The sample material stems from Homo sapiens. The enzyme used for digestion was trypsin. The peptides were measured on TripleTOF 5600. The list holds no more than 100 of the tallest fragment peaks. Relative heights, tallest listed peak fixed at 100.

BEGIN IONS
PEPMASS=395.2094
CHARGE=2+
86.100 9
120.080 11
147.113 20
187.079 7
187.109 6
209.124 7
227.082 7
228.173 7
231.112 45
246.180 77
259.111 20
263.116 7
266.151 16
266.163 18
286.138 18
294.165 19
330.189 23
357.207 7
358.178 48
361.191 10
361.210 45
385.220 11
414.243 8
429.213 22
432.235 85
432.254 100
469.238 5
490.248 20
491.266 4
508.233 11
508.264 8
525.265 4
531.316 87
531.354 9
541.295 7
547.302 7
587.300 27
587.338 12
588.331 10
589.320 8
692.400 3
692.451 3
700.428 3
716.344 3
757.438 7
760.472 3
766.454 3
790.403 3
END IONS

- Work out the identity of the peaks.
  147.113,y1 +K
246.180,y2 +V
361.210,y3 +D
432.254,y4 +A
531.316,y5 +V
266.163,y5++
259.111,b2 +(pyro)-QF
358.178,b3 +V
429.213,b4 +A
228.173,y2-H2O
414.243,y4-H2O
231.112,a2
120.080,imm F

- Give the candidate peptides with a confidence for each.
  (pyro)-QFVADVK
Confidence: 95%

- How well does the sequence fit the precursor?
  The expected m/z is 395.2107, making the error -3.3 ppm.

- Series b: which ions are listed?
  b2, b3 and b4.